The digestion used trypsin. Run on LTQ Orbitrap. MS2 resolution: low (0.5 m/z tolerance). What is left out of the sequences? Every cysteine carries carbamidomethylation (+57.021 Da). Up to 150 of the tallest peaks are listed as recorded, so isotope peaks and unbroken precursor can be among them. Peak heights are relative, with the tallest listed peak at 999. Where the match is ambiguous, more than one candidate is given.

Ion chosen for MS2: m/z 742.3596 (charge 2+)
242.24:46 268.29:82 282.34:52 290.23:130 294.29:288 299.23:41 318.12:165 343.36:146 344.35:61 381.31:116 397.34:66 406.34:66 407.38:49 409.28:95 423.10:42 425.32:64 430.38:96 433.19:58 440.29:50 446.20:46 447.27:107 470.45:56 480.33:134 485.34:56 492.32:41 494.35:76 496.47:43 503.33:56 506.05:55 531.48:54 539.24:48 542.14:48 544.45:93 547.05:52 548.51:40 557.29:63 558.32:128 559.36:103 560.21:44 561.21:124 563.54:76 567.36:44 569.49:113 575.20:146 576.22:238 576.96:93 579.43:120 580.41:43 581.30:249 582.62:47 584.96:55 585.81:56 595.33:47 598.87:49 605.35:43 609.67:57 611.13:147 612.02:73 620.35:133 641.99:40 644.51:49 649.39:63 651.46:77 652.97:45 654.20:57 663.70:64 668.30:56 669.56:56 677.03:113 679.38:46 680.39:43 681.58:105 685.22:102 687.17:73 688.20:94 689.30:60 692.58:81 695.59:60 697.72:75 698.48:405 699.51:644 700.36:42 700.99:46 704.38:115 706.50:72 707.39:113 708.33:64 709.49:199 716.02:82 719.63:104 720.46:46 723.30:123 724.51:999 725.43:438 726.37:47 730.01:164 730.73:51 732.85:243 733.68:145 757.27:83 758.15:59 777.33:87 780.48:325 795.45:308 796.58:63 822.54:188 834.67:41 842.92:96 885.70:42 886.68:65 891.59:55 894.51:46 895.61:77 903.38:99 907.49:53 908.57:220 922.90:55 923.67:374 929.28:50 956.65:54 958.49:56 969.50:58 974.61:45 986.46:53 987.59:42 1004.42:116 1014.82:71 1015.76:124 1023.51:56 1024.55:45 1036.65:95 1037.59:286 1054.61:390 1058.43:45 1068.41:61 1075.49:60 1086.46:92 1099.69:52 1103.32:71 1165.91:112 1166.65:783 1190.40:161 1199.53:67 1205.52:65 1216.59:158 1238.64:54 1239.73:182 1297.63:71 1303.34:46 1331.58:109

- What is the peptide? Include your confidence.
  WMEEQAQSLIDK(+6)
P(correct): 99%
Could also be: none

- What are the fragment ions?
  268.29 y2, 290.23 a2, 318.12 b2, 381.31 y3, 447.27 b3, 494.35 y4, 558.32 b4-H2O, 576.22 b4, 581.30 y5, 687.17 b5-NH3, 704.38 b5, 709.49 y6, 757.27 b6-H2O, 780.48 y7, 903.38 b7, 908.57 y8, 1037.59 y9, 1086.46 b9-NH3, 1166.65 y10, 1199.53 b10-NH3, 1216.59 b10, 1297.63 y11, 1331.58 b11